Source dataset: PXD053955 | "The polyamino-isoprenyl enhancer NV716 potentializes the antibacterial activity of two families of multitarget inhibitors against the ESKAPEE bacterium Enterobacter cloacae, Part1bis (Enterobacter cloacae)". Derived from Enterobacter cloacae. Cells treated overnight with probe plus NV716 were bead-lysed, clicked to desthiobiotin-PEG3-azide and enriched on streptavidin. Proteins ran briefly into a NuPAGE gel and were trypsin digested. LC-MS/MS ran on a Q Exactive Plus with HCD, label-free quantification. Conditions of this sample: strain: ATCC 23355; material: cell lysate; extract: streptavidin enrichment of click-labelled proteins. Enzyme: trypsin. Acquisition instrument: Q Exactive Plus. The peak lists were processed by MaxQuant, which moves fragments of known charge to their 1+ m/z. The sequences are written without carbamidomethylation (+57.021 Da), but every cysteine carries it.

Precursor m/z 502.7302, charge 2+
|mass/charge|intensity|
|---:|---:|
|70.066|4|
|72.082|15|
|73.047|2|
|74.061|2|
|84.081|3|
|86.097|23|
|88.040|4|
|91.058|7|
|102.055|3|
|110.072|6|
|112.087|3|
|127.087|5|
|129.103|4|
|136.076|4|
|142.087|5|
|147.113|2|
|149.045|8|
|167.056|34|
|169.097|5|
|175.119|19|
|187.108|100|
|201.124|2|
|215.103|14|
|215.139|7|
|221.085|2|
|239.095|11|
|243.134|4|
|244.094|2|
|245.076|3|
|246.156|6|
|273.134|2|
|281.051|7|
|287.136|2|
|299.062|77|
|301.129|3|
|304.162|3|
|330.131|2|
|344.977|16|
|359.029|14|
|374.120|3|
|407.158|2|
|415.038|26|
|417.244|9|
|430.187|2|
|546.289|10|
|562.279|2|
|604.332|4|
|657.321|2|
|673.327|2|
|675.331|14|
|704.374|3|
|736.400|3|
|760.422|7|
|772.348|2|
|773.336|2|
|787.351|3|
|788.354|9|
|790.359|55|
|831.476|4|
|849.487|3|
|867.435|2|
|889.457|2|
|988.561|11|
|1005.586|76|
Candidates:
1) DVDEEIER (confident, 99%)
Elemental formula: C40H65N11O19
Precursor mass error: +0.0 ppm
Matched intensity: 41%
Bond coverage: 6 of 7
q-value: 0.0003
Source protein: Chromosome partition protein MukB (mukB, A0A2T4Y0A0)
Residues: 655-662
Species: Enterobacter cloacae
Neutral mass: 1003.446 Da
Residues whose order the peaks leave open: D1-V2
Matched peaks: [(72.082, "imm(V)"), (86.097, "imm(L/I)"), (88.040, "a1"), (102.055, "imm(E)"), (112.087, "imm(R-NH3)"), (175.119, "y1"), (187.108, "a2"), (215.103, "b2"), (287.136, "y2-NH3"), (304.162, "y2"), (330.131, "b3"), (374.120, "internal DEE"), (417.244, "y3"), (546.289, "y4"), (657.321, "y5-H2O"), (675.331, "y5"), (772.348, "y6-H2O"), (773.336, "y6-NH3"), (790.359, "y6")]